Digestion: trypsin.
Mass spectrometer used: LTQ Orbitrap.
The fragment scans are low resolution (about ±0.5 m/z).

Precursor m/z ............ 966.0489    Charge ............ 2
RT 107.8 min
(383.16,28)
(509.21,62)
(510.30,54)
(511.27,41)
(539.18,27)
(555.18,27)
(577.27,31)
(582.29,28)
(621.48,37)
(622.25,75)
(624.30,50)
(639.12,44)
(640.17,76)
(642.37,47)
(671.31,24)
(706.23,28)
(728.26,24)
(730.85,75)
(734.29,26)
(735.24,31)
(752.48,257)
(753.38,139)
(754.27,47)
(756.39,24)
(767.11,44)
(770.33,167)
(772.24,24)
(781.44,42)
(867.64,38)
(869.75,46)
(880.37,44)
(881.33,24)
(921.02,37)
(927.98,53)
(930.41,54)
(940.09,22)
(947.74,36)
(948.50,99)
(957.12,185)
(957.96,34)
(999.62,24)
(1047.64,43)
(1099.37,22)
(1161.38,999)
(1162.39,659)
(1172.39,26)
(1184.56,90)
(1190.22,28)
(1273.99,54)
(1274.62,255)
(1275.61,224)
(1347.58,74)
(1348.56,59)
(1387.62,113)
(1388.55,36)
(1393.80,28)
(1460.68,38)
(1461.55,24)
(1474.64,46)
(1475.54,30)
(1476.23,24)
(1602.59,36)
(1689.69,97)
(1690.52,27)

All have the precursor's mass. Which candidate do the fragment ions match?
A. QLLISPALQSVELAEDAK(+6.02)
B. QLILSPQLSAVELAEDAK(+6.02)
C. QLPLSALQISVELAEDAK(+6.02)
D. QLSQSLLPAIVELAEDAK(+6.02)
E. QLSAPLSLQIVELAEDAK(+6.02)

D: QLSQSLLPAIVELAEDAK(+6.02).

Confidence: 0.99
Interpreted peaks: 539.18 (y5) | 781.44 (y7) | 880.37 (y8) | 1161.38 (y11) | 1274.62 (y12) | 1387.62 (y13) | 1474.64 (y14) | 770.33 (b7) | 639.12 (b6-H2O) | 640.17 (b6-NH3) | 752.48 (b7-H2O) | 1689.69 (y16 or b16-H2O) | 957.12 (p-H2O++) | 881.33 (y8 isotope) | 1162.39 (y11 isotope) | 1275.61 (y12 isotope) | 1388.55 (y13 isotope) | 1475.54 (y14 isotope)